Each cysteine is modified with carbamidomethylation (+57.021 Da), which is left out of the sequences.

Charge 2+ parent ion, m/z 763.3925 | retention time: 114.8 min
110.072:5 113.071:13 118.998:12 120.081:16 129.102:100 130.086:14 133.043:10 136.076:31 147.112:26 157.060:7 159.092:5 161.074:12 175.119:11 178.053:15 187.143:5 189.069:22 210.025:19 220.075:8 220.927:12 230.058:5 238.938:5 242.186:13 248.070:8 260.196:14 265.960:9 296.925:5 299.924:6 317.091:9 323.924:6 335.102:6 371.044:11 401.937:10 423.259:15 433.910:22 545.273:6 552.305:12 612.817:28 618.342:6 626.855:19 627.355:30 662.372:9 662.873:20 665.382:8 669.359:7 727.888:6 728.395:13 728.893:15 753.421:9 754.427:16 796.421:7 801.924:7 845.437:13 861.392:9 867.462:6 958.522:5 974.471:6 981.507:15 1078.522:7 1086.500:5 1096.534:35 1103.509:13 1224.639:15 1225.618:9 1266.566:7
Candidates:
- GMLKDNAMLEYLK (0.99)
Elemental formula: C67H112N16O20S2
Theoretical neutral mass: 1524.7680 Da
Bond coverage: 11 of 12
Protein match: Ezrin (EZR, P15311)
Location: 181-193
Precursor neutral mass: 1524.770 Da
Residues whose order the peaks leave open: G1-M2
Fragment ions:
* 129.102 = y1-H2O
* 1096.534 = y9
* 136.076 = imm Y
* 612.817 = y10 2+
* 147.112 = y1
* 189.069 = b2
* 423.259 = y3
* 1224.639 = y10
* 981.507 = y8
* 130.086 = y1-NH3
* 260.196 = y2
* 242.186 = y2-H2O
* 1103.509 = b10
* 161.074 = a2
* 552.305 = y4
* 861.392 = b8
* 665.382 = y5
* 796.421 = y6
* 1078.522 = y9-H2O
* 669.359 = y11 2+
* 545.273 = b5
* 974.471 = b9
* 867.462 = y7
* 1086.500 = b10-NH3

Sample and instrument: The study's record names Homo sapiens and Mus musculus. For digestion, trypsin was used. Which instrument? Q Exactive.